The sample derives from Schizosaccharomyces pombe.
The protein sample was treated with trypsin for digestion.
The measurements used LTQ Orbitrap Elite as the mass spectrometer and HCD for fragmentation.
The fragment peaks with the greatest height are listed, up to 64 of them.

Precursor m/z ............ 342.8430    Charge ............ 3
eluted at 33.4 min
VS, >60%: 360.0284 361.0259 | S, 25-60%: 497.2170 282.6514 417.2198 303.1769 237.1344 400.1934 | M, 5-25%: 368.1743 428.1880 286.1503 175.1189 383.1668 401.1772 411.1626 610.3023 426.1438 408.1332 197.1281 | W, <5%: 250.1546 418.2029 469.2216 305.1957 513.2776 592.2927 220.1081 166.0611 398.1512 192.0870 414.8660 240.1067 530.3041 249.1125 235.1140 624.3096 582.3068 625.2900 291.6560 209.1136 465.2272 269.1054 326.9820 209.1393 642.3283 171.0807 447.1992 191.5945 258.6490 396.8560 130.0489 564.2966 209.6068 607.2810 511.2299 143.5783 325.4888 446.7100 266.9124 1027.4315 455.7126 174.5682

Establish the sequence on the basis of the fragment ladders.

Precursor record: m/z 342.8430 | charge 3+ | neutral mass 1025.507 Da.

y series, read from the C-terminus, starting from water plus a proton (19.018):
y1 175.1189: +156.1011 = R
y2 303.1769: +128.0580 = Q
y3 417.2198: +114.0429 = N
y4 530.3041: +113.0843 = L/I
End of the y ladder to MH+: 496.21 = an unresolved gap

b ions: N-terminus first, starting mass one proton (1.007):
b2 237.1344: +236.1271 = a gap (could be H + V, in either order)
b3 368.1743: +131.0399 = M
b4 497.2170: +129.0427 = E
b5 610.3023: +113.0853 = L/I
MH+ - H2O - last b ion: 398.20 = an unresolved gap

Reading, N- to C-terminus: <gap 236.1271>MELNQR (unresolved stretches are given as masses). L is written for L/I.

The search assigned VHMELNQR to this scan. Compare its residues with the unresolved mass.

236.1271 Da is VH, whose residues add up to 236.127.
The peptide's calculated mass is 1025.508 Da.

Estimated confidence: 0.99
What each peak is:
143.5783 → y2-NH3++
175.1189 → y1
209.1136 → y3++
209.1393 → a2
237.1344 → b2
240.1067 → b4-H2O++
249.1125 → b4++
269.1054 → internal HM
286.1503 → y2-NH3
303.1769 → y2
368.1743 → b3
398.1512 → internal HME
400.1934 → y3-NH3
417.2198 → y3
455.7126 → y7-NH3++
469.2216 → a4
497.2170 → b4
511.2299 → internal HMEL
513.2776 → y4-NH3
530.3041 → y4
582.3068 → a5
592.2927 → b5-H2O
610.3023 → b5